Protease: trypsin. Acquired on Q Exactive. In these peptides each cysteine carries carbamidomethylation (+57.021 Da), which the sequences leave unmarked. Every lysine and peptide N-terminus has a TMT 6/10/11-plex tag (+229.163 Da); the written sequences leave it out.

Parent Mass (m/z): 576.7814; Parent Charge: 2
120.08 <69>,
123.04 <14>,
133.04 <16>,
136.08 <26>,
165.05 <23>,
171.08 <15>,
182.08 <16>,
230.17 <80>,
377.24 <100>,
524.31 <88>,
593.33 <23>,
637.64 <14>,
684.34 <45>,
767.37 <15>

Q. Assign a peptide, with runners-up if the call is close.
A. FFCTSVY, 0.95

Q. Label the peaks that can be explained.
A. {"120.08": "Imm-F", "133.04": "Imm-C(cam)", "136.08": "Imm-Y", "182.08": "y1", "230.17": "tag ion", "377.24": "b1", "524.31": "b2", "684.34": "b3", "767.37": "b4-H2O"}

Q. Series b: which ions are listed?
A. b1, b2 and b3.

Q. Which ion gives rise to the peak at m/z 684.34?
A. The peak at m/z 684.34 is the ion b3, which here means the first 3 residues (FFC), charge 1+.